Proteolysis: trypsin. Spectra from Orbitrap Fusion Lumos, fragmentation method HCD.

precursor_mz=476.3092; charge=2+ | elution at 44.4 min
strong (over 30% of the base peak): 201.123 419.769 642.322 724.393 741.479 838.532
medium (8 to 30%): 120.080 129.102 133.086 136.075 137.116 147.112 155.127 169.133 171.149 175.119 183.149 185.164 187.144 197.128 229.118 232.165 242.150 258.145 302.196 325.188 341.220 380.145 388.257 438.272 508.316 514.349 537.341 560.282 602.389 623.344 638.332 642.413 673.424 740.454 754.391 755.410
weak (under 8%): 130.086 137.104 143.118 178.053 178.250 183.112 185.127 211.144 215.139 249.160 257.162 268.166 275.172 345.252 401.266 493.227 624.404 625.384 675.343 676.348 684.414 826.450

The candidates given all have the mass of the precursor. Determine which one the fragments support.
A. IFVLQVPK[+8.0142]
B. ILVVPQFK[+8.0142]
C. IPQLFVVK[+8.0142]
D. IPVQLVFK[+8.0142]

IPVQLVFK[+8.0142], listed as D. In terms of matched b and y ions, the counts are 3 for A, 4 for B, 5 for C and 10 for D.

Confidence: near certain, 99%
Assigned peaks: 120.080 F immonium, 137.116 y1-H2O, 155.127 y1, 183.149 a2, 211.144 b2, 302.196 y2, 325.188 internal PVQ, 341.220 internal VQL, 401.266 y3, 419.769 y7++, 438.272 b4, 514.349 y4, 537.341 internal PVQLV, 625.384 y5-NH3, 642.413 y5, 684.414 internal PVQLVF, 741.479 y6, 838.532 y7